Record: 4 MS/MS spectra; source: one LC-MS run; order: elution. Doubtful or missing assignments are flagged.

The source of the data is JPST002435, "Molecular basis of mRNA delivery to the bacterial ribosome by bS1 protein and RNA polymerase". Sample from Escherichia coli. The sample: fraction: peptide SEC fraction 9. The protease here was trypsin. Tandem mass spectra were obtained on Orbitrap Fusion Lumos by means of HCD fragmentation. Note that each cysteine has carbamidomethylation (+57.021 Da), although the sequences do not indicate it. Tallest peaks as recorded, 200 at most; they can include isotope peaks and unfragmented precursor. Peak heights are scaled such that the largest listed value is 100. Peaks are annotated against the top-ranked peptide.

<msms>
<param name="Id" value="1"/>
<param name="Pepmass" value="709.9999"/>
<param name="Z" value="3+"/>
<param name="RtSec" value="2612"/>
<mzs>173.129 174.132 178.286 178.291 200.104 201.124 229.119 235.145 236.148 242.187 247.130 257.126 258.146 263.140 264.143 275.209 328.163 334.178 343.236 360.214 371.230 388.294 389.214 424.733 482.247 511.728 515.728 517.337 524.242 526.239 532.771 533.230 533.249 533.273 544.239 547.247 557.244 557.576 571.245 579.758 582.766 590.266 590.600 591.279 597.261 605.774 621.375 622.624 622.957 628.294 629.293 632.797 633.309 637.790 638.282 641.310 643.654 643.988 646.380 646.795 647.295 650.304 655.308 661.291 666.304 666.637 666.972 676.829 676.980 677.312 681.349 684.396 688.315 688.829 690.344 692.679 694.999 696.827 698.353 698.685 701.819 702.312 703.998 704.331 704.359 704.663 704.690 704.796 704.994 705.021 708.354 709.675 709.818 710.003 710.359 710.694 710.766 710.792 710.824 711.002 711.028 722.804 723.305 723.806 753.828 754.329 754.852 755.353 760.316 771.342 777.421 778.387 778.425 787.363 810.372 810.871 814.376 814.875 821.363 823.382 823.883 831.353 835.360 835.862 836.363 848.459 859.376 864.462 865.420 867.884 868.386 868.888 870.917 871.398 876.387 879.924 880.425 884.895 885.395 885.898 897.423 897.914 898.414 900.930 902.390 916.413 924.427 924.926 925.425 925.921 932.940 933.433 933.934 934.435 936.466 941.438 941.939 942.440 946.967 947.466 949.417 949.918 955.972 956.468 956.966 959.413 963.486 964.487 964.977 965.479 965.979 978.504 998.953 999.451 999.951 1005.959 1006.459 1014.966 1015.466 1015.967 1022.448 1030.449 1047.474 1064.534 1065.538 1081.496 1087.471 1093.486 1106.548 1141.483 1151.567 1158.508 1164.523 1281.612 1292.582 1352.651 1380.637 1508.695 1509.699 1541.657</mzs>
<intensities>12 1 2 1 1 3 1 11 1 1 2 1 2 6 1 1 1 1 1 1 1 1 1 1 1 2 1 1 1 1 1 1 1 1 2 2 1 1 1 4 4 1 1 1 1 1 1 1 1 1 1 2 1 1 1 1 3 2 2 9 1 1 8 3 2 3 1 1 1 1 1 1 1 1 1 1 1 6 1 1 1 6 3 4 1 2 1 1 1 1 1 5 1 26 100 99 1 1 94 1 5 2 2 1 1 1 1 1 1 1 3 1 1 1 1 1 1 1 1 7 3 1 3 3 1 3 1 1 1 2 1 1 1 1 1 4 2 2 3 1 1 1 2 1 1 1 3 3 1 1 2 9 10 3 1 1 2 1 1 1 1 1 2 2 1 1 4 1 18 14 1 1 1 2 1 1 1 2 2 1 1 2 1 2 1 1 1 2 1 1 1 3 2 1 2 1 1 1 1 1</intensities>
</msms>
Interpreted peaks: -
Peptide matches: no peptide assigned

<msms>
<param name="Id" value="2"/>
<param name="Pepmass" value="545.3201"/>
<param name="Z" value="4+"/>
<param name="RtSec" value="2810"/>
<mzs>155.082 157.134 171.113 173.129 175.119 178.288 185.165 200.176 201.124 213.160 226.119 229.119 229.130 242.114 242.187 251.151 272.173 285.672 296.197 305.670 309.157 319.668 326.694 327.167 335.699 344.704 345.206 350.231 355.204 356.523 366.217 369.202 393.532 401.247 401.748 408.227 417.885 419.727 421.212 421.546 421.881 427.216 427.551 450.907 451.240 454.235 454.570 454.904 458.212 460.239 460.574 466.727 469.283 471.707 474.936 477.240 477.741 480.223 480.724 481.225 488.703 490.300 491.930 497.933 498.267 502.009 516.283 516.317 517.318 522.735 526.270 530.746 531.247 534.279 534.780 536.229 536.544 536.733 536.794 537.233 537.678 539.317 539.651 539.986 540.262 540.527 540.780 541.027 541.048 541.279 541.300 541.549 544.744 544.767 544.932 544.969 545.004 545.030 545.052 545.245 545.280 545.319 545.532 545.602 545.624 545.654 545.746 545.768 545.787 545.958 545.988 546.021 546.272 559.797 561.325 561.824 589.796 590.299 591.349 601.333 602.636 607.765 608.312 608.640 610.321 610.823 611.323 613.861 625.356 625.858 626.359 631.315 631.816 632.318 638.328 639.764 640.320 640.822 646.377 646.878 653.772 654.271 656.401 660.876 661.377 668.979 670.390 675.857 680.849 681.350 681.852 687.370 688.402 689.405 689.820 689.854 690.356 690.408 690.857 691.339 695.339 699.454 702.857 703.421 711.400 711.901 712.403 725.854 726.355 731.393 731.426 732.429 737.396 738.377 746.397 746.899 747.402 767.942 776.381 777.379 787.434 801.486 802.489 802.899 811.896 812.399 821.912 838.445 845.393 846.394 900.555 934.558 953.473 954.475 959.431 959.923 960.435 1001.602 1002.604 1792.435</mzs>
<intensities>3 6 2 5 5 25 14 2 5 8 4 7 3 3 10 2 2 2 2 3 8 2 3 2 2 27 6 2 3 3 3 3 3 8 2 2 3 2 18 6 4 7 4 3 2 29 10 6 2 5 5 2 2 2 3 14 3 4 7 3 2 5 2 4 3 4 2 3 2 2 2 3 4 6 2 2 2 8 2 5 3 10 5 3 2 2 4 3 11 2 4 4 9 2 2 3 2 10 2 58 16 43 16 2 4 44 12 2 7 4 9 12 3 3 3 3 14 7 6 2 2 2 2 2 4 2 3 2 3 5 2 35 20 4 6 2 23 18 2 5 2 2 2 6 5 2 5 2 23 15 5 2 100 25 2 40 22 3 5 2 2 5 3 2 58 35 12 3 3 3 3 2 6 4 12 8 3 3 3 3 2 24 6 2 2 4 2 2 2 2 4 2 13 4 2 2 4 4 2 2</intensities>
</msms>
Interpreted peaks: -
Peptide matches: no confident match

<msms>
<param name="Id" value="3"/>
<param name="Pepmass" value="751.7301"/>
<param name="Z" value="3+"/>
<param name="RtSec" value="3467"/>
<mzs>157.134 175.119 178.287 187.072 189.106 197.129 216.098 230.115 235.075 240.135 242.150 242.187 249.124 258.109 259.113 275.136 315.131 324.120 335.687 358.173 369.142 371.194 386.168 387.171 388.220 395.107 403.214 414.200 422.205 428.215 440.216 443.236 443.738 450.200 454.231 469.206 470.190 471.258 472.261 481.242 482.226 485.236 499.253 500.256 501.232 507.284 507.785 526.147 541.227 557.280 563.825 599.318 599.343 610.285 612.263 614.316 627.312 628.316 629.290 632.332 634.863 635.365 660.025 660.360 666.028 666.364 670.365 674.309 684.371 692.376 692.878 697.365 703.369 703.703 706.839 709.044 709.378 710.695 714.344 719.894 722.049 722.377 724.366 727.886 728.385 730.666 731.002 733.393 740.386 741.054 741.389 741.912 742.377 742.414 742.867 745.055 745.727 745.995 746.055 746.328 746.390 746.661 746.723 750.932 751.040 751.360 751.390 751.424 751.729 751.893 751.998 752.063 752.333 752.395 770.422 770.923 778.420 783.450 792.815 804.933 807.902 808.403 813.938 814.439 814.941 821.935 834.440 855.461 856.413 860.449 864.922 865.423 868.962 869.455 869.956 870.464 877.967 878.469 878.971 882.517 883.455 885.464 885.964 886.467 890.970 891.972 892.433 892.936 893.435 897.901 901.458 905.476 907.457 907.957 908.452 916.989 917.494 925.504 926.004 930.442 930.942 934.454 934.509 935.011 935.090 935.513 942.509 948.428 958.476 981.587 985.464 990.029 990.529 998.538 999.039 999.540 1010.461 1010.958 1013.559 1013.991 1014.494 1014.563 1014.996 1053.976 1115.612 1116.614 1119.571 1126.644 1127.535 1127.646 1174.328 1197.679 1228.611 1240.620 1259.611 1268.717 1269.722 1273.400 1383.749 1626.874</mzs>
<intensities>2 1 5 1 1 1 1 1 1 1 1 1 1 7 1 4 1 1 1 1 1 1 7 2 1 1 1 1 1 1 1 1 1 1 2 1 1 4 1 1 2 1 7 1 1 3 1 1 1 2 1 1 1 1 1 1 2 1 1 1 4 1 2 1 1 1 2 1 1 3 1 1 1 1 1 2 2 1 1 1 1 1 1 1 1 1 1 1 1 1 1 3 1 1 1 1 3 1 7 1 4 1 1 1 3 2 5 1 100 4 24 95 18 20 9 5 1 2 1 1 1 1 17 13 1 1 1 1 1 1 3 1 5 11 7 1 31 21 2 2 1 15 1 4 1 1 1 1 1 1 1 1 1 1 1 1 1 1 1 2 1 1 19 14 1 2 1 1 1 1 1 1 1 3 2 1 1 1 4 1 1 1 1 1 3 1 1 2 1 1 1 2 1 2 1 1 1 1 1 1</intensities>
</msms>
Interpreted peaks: -
Peptide matches: no confident match

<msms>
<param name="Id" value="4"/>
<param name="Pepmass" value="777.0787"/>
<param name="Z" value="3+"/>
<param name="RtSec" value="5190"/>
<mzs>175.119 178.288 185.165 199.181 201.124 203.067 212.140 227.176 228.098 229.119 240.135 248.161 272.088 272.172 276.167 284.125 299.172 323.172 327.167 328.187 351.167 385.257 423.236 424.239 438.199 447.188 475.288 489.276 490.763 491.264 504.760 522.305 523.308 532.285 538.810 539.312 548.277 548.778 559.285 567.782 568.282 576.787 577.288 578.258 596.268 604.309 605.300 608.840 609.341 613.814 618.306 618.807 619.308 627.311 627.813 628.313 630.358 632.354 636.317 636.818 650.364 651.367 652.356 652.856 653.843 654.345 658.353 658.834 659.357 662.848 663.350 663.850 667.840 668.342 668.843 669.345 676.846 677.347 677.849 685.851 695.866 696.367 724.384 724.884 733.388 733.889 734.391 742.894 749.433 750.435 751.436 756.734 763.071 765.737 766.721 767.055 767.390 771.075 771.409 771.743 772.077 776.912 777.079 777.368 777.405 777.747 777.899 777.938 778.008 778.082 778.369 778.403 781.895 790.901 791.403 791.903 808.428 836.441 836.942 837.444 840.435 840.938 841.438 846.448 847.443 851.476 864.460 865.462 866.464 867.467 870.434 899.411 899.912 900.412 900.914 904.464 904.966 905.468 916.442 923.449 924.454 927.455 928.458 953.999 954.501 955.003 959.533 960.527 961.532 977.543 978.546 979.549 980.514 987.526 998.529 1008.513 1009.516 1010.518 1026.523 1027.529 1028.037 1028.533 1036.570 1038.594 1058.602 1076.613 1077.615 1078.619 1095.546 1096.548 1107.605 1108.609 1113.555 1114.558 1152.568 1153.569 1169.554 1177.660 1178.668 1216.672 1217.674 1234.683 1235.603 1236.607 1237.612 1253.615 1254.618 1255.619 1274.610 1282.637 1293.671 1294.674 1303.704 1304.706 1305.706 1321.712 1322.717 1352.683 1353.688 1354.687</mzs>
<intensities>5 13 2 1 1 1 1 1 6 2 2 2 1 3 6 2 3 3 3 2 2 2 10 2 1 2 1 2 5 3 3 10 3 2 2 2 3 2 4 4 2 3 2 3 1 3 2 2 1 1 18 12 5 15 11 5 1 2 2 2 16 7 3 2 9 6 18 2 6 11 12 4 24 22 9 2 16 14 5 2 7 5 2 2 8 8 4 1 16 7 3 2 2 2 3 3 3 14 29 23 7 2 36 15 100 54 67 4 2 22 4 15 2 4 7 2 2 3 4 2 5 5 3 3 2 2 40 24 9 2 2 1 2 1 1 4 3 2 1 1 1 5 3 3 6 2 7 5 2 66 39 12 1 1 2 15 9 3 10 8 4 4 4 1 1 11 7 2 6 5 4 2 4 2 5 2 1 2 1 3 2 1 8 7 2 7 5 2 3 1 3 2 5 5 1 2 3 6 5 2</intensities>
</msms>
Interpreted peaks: 175.119: y1; 276.167: y2; 423.236: y3; 522.305: y4; 650.364: y5; 749.433: y6; 864.460: y7; 977.543: y8; 489.276: y8²⁺; 1076.613: y9; 538.810: y9²⁺; 1177.660: y10; 1234.683: y11; 1321.712: y12; 836.441: y16²⁺; 1107.605: y21²⁺; 203.067: b2; 559.285: b5; 658.353: b6; 1008.513: b10; 504.760: b10²⁺; 1095.546: b11; 548.277: b11²⁺; 1152.568: b12; 576.787: b12²⁺; 1253.615: b13; 627.311: b13²⁺; 1352.683: b14; 676.846: b14²⁺; 733.388: b15²⁺; 790.901: b16²⁺; 840.435: b17²⁺; 904.464: b18²⁺; 953.999: b19²⁺; 632.354: y5-H2O; 846.448: y7-H2O; 959.533: y8-H2O; 1058.602: y9-H2O; 1216.672: y11-H2O; 608.840: y11-H2O²⁺; 1303.704: y12-H2O; 652.356: y12-H2O²⁺; 272.088: b3-H2O; 567.782: b12-H2O²⁺; 1235.603: b13-H2O; 618.306: b13-H2O²⁺; 667.840: b14-H2O²⁺; 724.384: b15-H2O²⁺; 781.895: b16-H2O²⁺; 630.358: a6; 980.514: a10; 771.075: p-H2O³⁺; 771.409: p-NH3³⁺; 777.079: p³⁺; 201.124: internal SL; 229.119: internal ID; 328.187: internal VID; 351.167: internal VPN[-17.0265]G; 438.199: internal PN[-17.0265]GVS; 424.239: y3 iso1; 523.308: y4 iso1; 539.312: y9²⁺ iso1; 548.778: b11²⁺ iso1; 568.282: b12-H2O²⁺ iso1; 577.288: b12²⁺ iso1; 609.341: y11-H2O²⁺ iso1; 618.807: b13-H2O²⁺ iso1; 619.308: b13-H2O²⁺ iso2; 627.813: b13²⁺ iso1; 628.313: b13²⁺ iso2; 651.367: y5 iso1; 652.856: y12-H2O²⁺ iso1; 659.357: b6 iso1; 668.342: b14-H2O²⁺ iso1; 668.843: b14-H2O²⁺ iso2; 669.345: b14-H2O²⁺ iso3; 677.347: b14²⁺ iso1; 677.849: b14²⁺ iso2; 724.884: b15-H2O²⁺ iso1; 733.889: b15²⁺ iso1; 734.391: b15²⁺ iso2; 750.435: y6 iso1; 751.436: y6 iso2; 771.743: p-NH3³⁺ iso1; 772.077: p-NH3³⁺ iso2; 791.403: b16²⁺ iso1; 791.903: b16²⁺ iso2; 836.942: y16²⁺ iso1; 837.444: y16²⁺ iso2; 840.938: b17²⁺ iso1; 841.438: b17²⁺ iso2; 865.462: y7 iso1; 866.464: y7 iso2; 867.467: y7 iso3; 904.966: b18²⁺ iso1; 905.468: b18²⁺ iso2; 954.501: b19²⁺ iso1; 955.003: b19²⁺ iso2; 978.546: y8 iso1; 979.549: y8 iso2; 1009.516: b10 iso1; 1010.518: b10 iso2; 1077.615: y9 iso1; 1078.619: y9 iso2; 1096.548: b11 iso1; 1153.569: b12 iso1; 1178.668: y10 iso1; 1217.674: y11-H2O iso1; 1236.607: b13-H2O iso1; 1237.612: b13-H2O iso2; 1254.618: b13 iso1; 1255.619: b13 iso2; 1304.706: y12-H2O iso1; 1305.706: y12-H2O iso2; 1322.717: y12 iso1; 1353.688: b14 iso1; 1354.687: b14 iso2
Peptide matches:
1. DSSLRVPN[-17.0265]GVSGTVIDVQVFTR	0.70